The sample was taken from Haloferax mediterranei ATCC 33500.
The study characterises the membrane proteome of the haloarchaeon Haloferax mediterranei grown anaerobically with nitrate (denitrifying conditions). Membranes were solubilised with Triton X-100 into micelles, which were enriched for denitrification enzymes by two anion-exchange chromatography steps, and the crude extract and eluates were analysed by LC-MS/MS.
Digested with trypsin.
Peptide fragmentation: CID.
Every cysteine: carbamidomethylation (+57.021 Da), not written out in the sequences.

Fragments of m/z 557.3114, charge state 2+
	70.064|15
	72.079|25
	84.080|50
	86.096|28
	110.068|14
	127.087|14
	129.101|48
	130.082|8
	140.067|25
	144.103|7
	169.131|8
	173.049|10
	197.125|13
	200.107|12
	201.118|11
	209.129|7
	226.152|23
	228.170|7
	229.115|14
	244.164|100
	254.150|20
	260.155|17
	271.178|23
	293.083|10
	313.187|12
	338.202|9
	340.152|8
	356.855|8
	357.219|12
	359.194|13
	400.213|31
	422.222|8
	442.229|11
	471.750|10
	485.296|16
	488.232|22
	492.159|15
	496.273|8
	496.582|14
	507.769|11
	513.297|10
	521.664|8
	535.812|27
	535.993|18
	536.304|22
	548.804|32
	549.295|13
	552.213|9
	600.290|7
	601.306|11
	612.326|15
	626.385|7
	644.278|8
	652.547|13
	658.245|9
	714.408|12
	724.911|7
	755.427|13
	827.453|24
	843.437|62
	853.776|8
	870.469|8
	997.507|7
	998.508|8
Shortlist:
1. VK[Carbamyl]ELLEDPK, probability 70%
2. [Carbamyl]-VKELLEDPK, probability 20%
The site of the modification is ambiguous.
Protein: 2-oxo acid dehydrogenase subunit E2 (pdhC, I3R8Q8) | Protein positions: 487-495
Ion assignments (top candidate): imm(P) = 70.06 | imm(V) = 72.08 | imm(K-NH3) = 84.08 | imm(L/I) = 86.10 | y1-H2O = 129.10 | y2 = 244.16 | b2-NH3 = 254.15 | b2 = 271.18 | y3 = 359.19 | b3 = 400.21 | y7++ = 422.22 | y4 = 488.23 | b4-NH3 = 496.27 | y8++ = 507.77 | b4 = 513.30 | precursor-NH3++ = 548.80 | b5 = 626.39 | y6 = 714.41 | b6 = 755.43 | y7 = 843.44 | b7 = 870.47 | y8-NH3 = 997.51 | y8-NH3 M+1 = 998.51